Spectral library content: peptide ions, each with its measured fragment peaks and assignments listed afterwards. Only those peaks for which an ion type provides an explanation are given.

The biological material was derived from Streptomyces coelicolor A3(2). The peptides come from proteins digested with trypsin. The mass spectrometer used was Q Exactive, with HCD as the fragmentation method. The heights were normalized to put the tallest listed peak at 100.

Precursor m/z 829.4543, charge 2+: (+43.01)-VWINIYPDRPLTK
  129.10,24.7 y1-H2O
  136.07,7.7 imm. Y
  143.08,5.7 b1
  159.09,100.0 imm. W
  200.14,5.8 int IN-CO
  228.13,14.8 int IN
  329.16,44.6 b2
  414.21,16.2 int WIN
  442.24,16.2 b3
  556.29,7.5 b4
  614.39,5.8 y5
  669.36,4.8 b5
  826.47,46.2 y7
  989.54,41.7 y8
  1102.62,6.9 y9
  1216.66,24.0 y10
Estimated confidence: 90%

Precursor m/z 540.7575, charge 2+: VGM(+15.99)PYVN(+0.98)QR
  112.09,2.1 imm. R-NH3
  129.10,6.2 a2
  136.07,4.9 imm. Y
  157.10,15.7 b2
  157.11,1.3 y1-H2O
  158.09,3.5 y1-NH3
  175.12,15.3 y1
  205.06,2.3 int GM(+15.99)
  233.13,11.4 int PY-CO
  240.13,11.3 b3-CH4SO
  261.12,10.7 int PY
  285.16,5.5 y2-H2O
  286.12,1.4 b3-H2O
  286.15,10.4 y2-NH3
  303.17,100.0 y2
  304.13,8.3 b3
  360.19,2.9 int PYV
  389.20,3.5 y6++
  400.19,1.9 y3-H2O
  401.18,3.2 y3-NH3
  418.20,10.7 y3
  475.22,1.5 int PYVN(+0.98)
  500.24,3.2 y4-NH3
  508.76,3.1 precursor-CH4SO++
  517.27,7.7 y4
  680.33,5.1 y5
  714.34,3.6 b7-CH4SO
  760.36,2.5 y6-NH3
  777.38,34.0 y6
  917.44,2.8 y8-CH4SO
Estimated confidence: 99%